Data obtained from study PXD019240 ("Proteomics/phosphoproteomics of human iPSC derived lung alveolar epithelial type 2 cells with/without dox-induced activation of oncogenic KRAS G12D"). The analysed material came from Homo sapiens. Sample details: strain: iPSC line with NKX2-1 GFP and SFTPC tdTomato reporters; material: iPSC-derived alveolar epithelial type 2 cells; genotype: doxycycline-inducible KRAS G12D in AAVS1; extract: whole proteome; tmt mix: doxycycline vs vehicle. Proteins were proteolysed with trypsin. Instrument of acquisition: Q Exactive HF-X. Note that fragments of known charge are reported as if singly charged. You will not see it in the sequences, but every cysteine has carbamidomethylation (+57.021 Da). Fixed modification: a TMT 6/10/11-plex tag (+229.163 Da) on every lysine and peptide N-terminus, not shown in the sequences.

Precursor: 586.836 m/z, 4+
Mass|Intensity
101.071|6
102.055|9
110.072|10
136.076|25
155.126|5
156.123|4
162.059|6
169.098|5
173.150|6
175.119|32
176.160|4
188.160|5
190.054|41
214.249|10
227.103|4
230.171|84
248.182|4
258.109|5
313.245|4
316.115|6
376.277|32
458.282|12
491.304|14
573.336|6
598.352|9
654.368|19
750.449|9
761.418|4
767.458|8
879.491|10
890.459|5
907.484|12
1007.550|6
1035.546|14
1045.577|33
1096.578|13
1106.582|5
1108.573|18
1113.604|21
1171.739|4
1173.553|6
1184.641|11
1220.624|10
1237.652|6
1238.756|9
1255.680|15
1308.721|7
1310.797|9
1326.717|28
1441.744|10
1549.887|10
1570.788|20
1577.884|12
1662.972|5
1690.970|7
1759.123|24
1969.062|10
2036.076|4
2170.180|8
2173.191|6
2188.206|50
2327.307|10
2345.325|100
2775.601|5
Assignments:
376.277	y1
491.304	y2
654.368	y3
767.458	y4
1238.756	y6
907.484	b5
1035.546	b6
1106.582	b7
1220.624	b8
1577.884	b9
1690.970	b10
1969.062	b12
598.352	b3-NH3
761.418	b4-NH3
890.459	b5-NH3
879.491	a5
1007.550	a6
1549.887	a9
1662.972	a10
101.071	imm(Q)
102.055	imm(E)
136.076	imm(Y)
230.171	whole tag
Assignment: RQTYEQANKIYDK
ID confidence: 0.99
Mods: only the fixed ones
Molecular formula: C96[13C]12H173N24[15N]3O30
Explained intensity: 35%
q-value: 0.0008
Protein: Disks large homolog 3 (DLG3, Q92796)
Organism: Homo sapiens
Measured neutral mass: 2343.315 Da
Residues whose order the peaks leave open: R1-E5